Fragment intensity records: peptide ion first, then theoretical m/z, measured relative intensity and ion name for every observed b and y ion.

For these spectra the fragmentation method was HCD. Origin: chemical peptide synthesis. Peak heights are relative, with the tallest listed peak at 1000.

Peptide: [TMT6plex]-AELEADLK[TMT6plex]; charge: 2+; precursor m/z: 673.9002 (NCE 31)
858.441 <1000> <b6> / 489.360 <930> <y2> / 376.276 <310> <y1> / 672.377 <180> <b4> / 604.387 <160> <y3>
430.250 <150> <b2> / 804.466 <150> <y5> / 917.551 <150> <y6> / 675.424 <140> <y4> / 1046.593 <140> <y7>
743.414 <130> <b5> / 971.525 <130> <b7> / 543.334 <120> <b3> / 301.207 <110> <b1>

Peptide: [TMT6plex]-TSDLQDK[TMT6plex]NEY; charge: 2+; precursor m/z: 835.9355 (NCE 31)
782.425 <1000> <y4> / 889.446 <1000> <b6> / 533.277 <909> <b3> / 1138.594 <727> <y7> / 745.399 <636> <b9(2+)>
680.877 <273> <b8(2+)> / 1340.653 <273> <y9> / 331.218 <182> <b1> / 623.856 <182> <b7(2+)> / 646.361 <182> <b4>
774.419 <182> <b5> / 897.452 <182> <y5> / 1025.510 <182> <y6> / 1253.621 <91> <y8>

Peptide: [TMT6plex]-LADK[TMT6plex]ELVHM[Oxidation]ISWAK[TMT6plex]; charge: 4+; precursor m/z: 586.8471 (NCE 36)
614.389 <1000> <b7(2+)> / 720.424 <490> <y4> / 455.615 <390> <b8(3+)> / 564.855 <390> <b6(2+)> / 447.313 <340> <y2>
504.627 <320> <b9(3+)> / 633.392 <320> <y3> / 376.276 <220> <y1> / 682.919 <220> <b8(2+)> / 508.313 <190> <b5(2+)>
833.508 <170> <y5> / 571.332 <120> <b11(3+)> / 529.318 <50> <b3> / 542.321 <40> <b10(3+)> / 1015.619 <40> <b5>
559.305 <30> <y7(2+)> / 756.436 <30> <b9(2+)> / 343.254 <20> <b1> / 443.792 <20> <b4(2+)> / 1227.771 <20> <b7>
317.200 <10> <y3(2+)> / 980.544 <10> <y6> / 1128.703 <10> <b6>

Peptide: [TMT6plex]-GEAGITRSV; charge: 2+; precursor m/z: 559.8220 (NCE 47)
544.293 <1000> <b4> / 416.234 <340> <b2> / 487.271 <250> <b3> / 657.377 <240> <b5> / 205.118 <160> <y2>
287.192 <140> <b1> / 703.410 <110> <y7> / 118.086 <80> <y1> / 361.219 <70> <y3> / 457.766 <70> <b7(2+)>
758.425 <60> <b6> / 462.267 <50> <y4> / 632.373 <40> <y6> / 501.283 <30> <b8(2+)> / 832.452 <20> <y8>
575.351 <10> <y5>

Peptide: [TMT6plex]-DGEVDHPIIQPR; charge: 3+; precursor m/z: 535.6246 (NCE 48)
531.261 <1000> <b3> / 745.357 <760> <b5> / 513.314 <580> <y4> / 723.451 <460> <y6> / 272.172 <440> <y2>
626.398 <350> <y5> / 345.197 <300> <b1> / 175.119 <240> <y1> / 402.219 <240> <b2> / 630.330 <190> <b4>
400.230 <140> <y3> / 602.328 <140> <y10(2+)> / 441.711 <120> <b6(2+)> / 860.510 <30> <y7> / 882.415 <30> <b6>
490.238 <20> <b7(2+)> / 362.229 <10> <y6(2+)>

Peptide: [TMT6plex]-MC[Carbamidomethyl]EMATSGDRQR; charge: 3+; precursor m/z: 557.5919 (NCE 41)
650.284 <1000> <b3> / 521.241 <400> <b2> / 781.324 <390> <b4> / 230.143 <270> <y3(2+)> / 175.119 <230> <y1>
361.211 <230> <b1> / 303.178 <180> <y2> / 852.362 <150> <b5> / 459.279 <140> <y3> / 655.782 <140> <y11(2+)>
511.246 <100> <y9(2+)> / 748.828 <70> <b11(2+)> / 359.683 <40> <y6(2+)> / 410.207 <40> <y7(2+)> / 445.726 <40> <y8(2+)>
684.799 <40> <b10(2+)> / 819.407 <40> <y7> / 1212.490 <40> <b9> / 316.167 <30> <y5(2+)> / 575.767 <30> <y10(2+)>
718.359 <30> <y6> / 631.327 <20> <y5> / 890.444 <20> <y8> / 953.409 <20> <b6> / 287.656 <10> <y4(2+)>
1021.484 <10> <y9> / 1310.558 <10> <y11>

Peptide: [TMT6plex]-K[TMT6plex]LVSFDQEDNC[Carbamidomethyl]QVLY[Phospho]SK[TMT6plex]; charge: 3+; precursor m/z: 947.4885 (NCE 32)
819.422 <1000> <y4> / 574.858 <810> <b6(2+)> / 961.988 <800> <b12(2+)> / 760.922 <730> <b9(2+)> / 706.337 <660> <y3>
376.276 <560> <y1> / 918.490 <560> <y5> / 463.308 <510> <y2> / 897.958 <460> <b11(2+)> / 1011.522 <410> <b13(2+)>
817.943 <320> <b10(2+)> / 638.887 <280> <b7(2+)> / 703.408 <190> <b8(2+)> / 400.294 <160> <b3(2+)> / 1148.708 <160> <b6>
443.810 <140> <b4(2+)> / 1068.064 <140> <b14(2+)> / 799.581 <130> <b3> / 410.214 <110> <y4(2+)> / 1320.622 <110> <y8>
1189.579 <90> <b15(2+)> / 1405.809 <90> <b8> / 350.760 <80> <b2(2+)> / 587.428 <70> <b1> / 1435.649 <70> <y9>
700.512 <60> <b2> / 1206.579 <60> <y7> / 1520.836 <60> <b9> / 294.218 <40> <b1(2+)>

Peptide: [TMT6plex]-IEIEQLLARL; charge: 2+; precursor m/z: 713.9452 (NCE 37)
713.467 <1000> <y6> / 842.482 <846> <b5> / 955.566 <654> <b6> / 472.297 <539> <b2> / 1084.636 <500> <y9>
343.254 <423> <b1> / 648.398 <346> <b9(2+)> / 585.381 <308> <b3> / 1068.650 <154> <b7> / 359.240 <77> <y3>
1139.687 <77> <b8> / 288.203 <38> <y2>

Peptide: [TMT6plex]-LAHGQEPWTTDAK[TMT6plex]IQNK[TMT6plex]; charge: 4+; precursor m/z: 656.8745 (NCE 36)
738.943 <1000> <y9(2+)> / 880.509 <923> <y11(2+)> / 368.719 <692> <b5(2+)> / 433.240 <577> <b6(2+)> / 580.382 <539> <y6(2+)>
688.419 <461> <y8(2+)> / 831.983 <461> <y10(2+)> / 865.473 <423> <b6> / 414.291 <346> <b2> / 551.350 <308> <b3>
608.372 <308> <b4> / 376.276 <269> <y1> / 481.766 <269> <b7(2+)> / 276.179 <231> <b3(2+)> / 637.895 <231> <y7(2+)>
304.690 <192> <b4(2+)> / 618.377 <192> <y3> / 736.430 <192> <b5> / 490.319 <154> <y2> / 343.254 <115> <b1>
544.863 <115> <y5(2+)> / 587.342 <115> <y11(3+)> / 731.461 <115> <y4> / 630.356 <77> <y12(3+)> / 945.030 <77> <y12(2+)>
574.806 <38> <b8(2+)>

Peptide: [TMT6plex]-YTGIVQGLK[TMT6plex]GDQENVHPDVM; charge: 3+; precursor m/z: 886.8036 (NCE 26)
461.206 <1000> <y4> / 1099.602 <818> <b16(2+)> / 1031.073 <636> <b15(2+)> / 795.966 <364> <b11(2+)> / 598.265 <273> <y5>
709.942 <182> <b9(2+)> / 981.538 <182> <b14(2+)> / 924.517 <91> <b13(2+)>

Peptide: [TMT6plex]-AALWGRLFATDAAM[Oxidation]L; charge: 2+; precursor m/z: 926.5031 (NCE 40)
716.401 <1000> <b11(2+)> / 372.244 <380> <b2> / 485.328 <380> <b3> / 301.207 <360> <b1> / 751.919 <210> <b12(2+)>
787.438 <210> <b13(2+)> / 671.408 <180> <b4> / 1431.795 <120> <b11> / 279.137 <60> <y2> / 572.845 <60> <b8(2+)>
728.429 <60> <b5> / 658.887 <50> <b10(2+)> / 132.102 <40> <y1> / 608.364 <40> <b9(2+)> / 884.530 <30> <b6>
1502.832 <30> <b12> / 499.311 <20> <b7(2+)>